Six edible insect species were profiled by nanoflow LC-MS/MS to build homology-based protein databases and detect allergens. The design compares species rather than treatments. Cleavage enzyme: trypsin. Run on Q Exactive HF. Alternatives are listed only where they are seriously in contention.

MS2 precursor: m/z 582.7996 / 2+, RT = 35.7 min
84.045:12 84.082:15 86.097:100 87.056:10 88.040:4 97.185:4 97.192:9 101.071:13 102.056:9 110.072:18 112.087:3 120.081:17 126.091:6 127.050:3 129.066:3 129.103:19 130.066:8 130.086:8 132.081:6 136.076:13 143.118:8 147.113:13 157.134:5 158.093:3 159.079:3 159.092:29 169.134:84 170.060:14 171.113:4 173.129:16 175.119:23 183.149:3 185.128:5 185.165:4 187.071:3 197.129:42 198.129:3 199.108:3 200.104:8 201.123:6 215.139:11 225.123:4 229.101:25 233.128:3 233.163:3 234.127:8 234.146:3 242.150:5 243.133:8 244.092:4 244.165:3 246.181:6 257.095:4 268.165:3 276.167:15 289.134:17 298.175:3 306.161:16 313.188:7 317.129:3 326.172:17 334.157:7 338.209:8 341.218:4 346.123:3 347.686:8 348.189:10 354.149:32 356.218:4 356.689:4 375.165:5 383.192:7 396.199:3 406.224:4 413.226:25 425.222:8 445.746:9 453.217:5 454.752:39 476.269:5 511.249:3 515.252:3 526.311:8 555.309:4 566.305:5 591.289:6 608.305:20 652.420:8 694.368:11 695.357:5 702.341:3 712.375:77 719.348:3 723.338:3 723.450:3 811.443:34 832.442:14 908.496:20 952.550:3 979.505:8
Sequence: C[Pyro-carbamidomethyl]LPVEGIHTR
Assignment confidence: likely, 75%
Not ruled out: something else [unlikely, 25%]
Annotation: imm(L/I) (86.097), PV-CO internal (169.134), y(6) (712.375), PV internal (197.129), y(8)^2+ (454.752), y(7) (811.443), b(3) (354.149), y(3) (413.226), a(2) (229.101), y(1) (175.119), y(8) (908.496), imm(H) (110.072), PVE internal (326.172), y(2) (276.167), imm(E-H2O) (84.045), y(6)-H2O (694.368), y(8)-H2O^2+ (445.746), imm(E) (102.056), GI-CO internal (143.118), y(4) (526.311), y(6)-H2O^2+ (347.686), a(4) (425.222), PVEG internal (383.192), y(5)-NH3 (566.305), b(4) (453.217), GI internal (171.113), b(2) (257.095), y(7)^2+ (406.224), y(6)^2+ (356.689), y(3)-NH3 (396.199), imm(R-NH3) (112.087), y(1)-NH3 (158.093), EG internal (187.071)